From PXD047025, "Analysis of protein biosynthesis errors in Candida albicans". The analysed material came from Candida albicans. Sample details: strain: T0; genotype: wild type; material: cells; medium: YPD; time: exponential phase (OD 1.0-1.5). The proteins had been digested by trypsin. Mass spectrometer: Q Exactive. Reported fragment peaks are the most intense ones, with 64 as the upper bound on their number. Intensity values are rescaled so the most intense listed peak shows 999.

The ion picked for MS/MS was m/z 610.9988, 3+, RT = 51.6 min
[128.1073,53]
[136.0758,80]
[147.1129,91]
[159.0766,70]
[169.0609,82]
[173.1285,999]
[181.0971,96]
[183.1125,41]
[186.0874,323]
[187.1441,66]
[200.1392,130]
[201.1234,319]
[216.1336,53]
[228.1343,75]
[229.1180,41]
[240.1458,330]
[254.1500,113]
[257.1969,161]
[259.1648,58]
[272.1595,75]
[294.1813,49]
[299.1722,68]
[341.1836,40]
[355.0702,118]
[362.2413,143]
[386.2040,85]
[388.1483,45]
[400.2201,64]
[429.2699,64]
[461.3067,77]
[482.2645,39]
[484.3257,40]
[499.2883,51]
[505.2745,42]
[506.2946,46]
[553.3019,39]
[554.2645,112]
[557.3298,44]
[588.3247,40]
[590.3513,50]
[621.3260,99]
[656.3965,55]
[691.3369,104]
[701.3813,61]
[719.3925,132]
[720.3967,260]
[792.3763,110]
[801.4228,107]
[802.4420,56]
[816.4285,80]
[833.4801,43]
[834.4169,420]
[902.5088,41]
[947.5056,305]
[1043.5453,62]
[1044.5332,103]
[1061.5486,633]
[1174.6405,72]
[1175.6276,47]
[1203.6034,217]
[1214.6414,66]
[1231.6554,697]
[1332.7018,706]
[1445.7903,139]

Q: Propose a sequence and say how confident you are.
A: SIANITGLNLDEEVSKK - confident

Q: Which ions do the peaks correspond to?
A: {"147.11": "y1", "362.24": "y3", "461.31": "y4", "590.35": "y5", "719.39": "y6", "834.42": "y7", "947.51": "y8", "1061.55": "y9", "1174.64": "y10", "1231.66": "y11", "1332.70": "y12", "1445.79": "y13", "201.12": "b2", "272.16": "b3", "386.20": "b4", "499.29": "b5", "257.20": "y2-H2O", "701.38": "y6-H2O", "1043.55": "y9-H2O", "183.11": "b2-H2O", "254.15": "b3-H2O", "482.26": "b5-NH3", "173.13": "a2", "159.08": "internal TG", "186.09": "internal AN", "200.14": "internal NI-CO", "216.13": "internal SK", "228.13": "internal NI", "229.12": "internal LD", "299.17": "internal IAN", "400.22": "internal ANIT"}

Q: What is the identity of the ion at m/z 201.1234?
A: At m/z 201.1234 the ion is b2, which denotes the first 2 residues (SI), charge 1+.

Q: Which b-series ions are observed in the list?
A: b2, b3, b4 and b5.